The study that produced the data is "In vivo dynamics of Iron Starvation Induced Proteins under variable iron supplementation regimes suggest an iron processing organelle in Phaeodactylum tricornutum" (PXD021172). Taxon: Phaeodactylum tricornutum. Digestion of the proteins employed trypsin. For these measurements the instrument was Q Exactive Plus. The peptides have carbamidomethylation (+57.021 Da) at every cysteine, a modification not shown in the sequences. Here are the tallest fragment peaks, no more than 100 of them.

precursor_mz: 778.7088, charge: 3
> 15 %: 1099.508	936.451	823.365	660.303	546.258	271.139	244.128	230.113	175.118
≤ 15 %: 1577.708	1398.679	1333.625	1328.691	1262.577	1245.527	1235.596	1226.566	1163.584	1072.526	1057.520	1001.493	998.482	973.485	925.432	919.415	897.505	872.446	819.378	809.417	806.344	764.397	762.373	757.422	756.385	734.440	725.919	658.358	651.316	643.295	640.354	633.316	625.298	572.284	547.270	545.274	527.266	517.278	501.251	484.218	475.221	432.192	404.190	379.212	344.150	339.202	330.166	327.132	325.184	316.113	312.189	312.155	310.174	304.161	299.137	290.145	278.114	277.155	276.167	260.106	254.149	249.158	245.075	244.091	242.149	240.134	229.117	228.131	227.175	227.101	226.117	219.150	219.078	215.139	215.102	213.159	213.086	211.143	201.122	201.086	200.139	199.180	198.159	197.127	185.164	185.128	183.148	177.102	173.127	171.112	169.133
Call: AM(ox)GGVLLVDEAYYLYNAANDR (0.99)
Modifications: oxidation on M2 | Molecular formula: C103H156N26O34S | Calculated mass: 2333.0998 Da | Taxon: Phaeodactylum tricornutum | Measured neutral mass: 2333.105 Da | Residues the ladder does not order: A1-M2, G3-V5
Fragment annotation:
m/z 175.118: y1
m/z 290.145: y2
m/z 404.190: y3
m/z 475.221: y4
m/z 546.258: y5
m/z 660.303: y6
m/z 823.365: y7
m/z 936.451: y8
m/z 1099.508: y9
m/z 1262.577: y10
m/z 1333.625: y11
m/z 1577.708: y13
m/z 219.078: b2
m/z 432.192: b5
m/z 545.274: b6
m/z 658.358: b7
m/z 757.422: b8
m/z 872.446: b9
m/z 1001.493: b10
m/z 1072.526: b11
m/z 1235.596: b12
m/z 1398.679: b13
m/z 806.344: y7-NH3
m/z 919.415: y8-NH3
m/z 527.266: b6-H2O
m/z 640.354: b7-H2O
m/z 517.278: a6
m/z 185.164: VL-CO internal
m/z 199.180: LL-CO internal
m/z 201.086: EA internal
m/z 213.159: VL internal
m/z 215.102: VD internal
m/z 227.175: LL internal
m/z 245.075: DE internal
m/z 249.158: YL-CO internal
m/z 277.155: YL internal
m/z 278.114: YN internal
m/z 299.137: YY-CO internal
m/z 316.113: DEA internal
m/z 327.132: YY internal